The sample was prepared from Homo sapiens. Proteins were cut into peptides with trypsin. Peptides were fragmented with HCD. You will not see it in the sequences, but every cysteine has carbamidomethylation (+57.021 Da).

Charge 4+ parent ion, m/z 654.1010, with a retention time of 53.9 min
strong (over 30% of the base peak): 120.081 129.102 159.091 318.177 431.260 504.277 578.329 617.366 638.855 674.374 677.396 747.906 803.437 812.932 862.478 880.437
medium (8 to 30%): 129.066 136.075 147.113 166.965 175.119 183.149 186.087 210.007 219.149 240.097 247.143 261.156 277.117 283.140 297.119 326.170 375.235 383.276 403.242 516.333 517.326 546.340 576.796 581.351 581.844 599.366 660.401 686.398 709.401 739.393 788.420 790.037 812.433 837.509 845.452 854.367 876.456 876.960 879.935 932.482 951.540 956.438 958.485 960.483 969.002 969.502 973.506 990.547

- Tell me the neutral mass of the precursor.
  2612.375 Da, from (m/z − 1.00728) × 4.

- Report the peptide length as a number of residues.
  It contains 22 residues.

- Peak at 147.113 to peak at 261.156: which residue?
  A residue mass of 114.043, that of asparagine (N), matches the observed gap of 114.043.

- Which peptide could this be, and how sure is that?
  RLLYYKNPLDAFEQGQVFLGNK [very strong]

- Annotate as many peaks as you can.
  F immonium 120.08, y1-18 129.10, Y immonium 136.08, y1 147.11, int(QG) 186.09, int(VF-28) 219.15, int(VF) 247.14, y2 261.16, int(FE) 277.12, y3 318.18, int(PLD) 326.17, b3 383.28, y4 431.26, b4 546.34, y5 578.33, b10^2 638.86, b11^2 674.37, y6 677.40, b5 709.40, b12-17^2 739.39, b12^2 747.91, b13^2 812.43, b13^2 M+1 812.93, y8-17 845.45, y8 862.48, b14^2 876.46, b14^2 M+1 876.96, y16-18^2 879.94, y16-17^2 880.44, b7 951.54, b16-17^2 960.48, b16^2 969.00, b16^2 M+1 969.50, y9-17 973.51

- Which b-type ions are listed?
  b3, b4, b5, b7, b10, b11, b12, b13, b14 and b16.

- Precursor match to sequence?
  The calculated m/z equals 654.1011; accordingly, the error equals -0.1 ppm.